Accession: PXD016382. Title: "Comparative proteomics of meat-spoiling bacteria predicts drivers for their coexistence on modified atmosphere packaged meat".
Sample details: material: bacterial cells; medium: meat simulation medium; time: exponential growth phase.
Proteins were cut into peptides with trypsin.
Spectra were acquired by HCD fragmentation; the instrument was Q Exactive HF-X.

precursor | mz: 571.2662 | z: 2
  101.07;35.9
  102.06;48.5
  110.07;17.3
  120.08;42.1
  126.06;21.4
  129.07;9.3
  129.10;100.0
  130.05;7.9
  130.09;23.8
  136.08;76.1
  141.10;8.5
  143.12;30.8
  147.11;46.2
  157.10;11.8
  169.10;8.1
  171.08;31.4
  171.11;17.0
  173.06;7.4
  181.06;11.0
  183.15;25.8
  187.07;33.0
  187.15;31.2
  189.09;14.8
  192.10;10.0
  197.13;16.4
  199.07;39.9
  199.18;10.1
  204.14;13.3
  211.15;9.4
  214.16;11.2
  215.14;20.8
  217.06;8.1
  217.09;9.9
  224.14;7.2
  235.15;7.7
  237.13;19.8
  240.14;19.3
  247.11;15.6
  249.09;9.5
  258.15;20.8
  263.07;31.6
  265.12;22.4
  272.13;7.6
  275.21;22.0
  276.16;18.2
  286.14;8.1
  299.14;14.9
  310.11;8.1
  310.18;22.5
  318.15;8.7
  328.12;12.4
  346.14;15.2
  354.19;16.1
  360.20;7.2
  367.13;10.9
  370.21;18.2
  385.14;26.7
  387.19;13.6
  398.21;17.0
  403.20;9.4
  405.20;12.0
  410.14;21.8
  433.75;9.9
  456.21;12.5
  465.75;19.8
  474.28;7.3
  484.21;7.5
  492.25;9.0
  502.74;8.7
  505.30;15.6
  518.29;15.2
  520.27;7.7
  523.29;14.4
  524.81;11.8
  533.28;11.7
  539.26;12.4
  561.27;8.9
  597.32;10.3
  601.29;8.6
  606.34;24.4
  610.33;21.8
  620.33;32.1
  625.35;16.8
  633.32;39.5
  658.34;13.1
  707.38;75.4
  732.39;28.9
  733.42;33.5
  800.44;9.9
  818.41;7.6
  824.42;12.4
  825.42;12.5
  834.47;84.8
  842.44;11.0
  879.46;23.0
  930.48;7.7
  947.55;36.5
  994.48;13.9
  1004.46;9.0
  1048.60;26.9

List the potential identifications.
M[Oxidation]DFVDIEEK (prob. 99%)

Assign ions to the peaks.
y1 147.11
y2 276.16
y3 405.20
y4 518.29
y5 633.32
y6 732.39
y7 879.46
y8 994.48
b2 263.07
b3 410.14
y1-H2O 129.10
y1-NH3 130.09
y2-H2O 258.15
y3-H2O 387.19
b2-CH4SO 199.07
b3-CH4SO 346.14
Imm-E 102.06
Imm-F 120.08
Another precursor seems to contribute: ESEGVYTITLDTEKK/3 at m/z 571.63, with y2 275.21, y4 505.30, y5 620.33, y6 733.42, y7 834.47, y8 947.55, y9 1048.60